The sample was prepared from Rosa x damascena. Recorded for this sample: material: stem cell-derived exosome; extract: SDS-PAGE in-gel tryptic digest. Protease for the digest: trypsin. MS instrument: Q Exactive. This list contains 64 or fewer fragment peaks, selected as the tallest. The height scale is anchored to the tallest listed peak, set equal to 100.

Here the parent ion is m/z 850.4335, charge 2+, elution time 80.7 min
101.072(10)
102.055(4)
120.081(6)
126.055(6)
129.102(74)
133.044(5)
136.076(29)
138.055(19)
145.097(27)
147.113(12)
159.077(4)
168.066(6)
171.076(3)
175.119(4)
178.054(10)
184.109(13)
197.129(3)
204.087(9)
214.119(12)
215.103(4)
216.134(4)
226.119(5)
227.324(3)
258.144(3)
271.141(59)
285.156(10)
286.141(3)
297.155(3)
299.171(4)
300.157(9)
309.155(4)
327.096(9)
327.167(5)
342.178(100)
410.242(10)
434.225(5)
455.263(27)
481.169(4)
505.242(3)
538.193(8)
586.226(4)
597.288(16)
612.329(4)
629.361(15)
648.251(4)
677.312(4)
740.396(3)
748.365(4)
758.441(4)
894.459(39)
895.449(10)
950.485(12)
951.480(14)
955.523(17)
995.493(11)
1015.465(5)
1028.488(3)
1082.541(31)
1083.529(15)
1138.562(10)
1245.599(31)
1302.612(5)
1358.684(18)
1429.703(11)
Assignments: a1 129.102, immonium Y 136.076, y1 147.113, b2 271.141, internal STP 286.141, internal NAL 299.171, b3 342.178, y4 434.225, b4 455.263, y5 597.288, internal PSIYTD 677.312, y8 894.459, y9 995.493, y10 1082.541, y11 1245.599, y12 1358.684
Peptide candidates: {"[Carbamidomethyl]-VNALYSTPSIYTDAK": "long shot, 35%", "[Carbamidomethyl]-VNALYSTPSLYTDAK": "long shot, 35%"}
Neutral mass: 1698.852 Da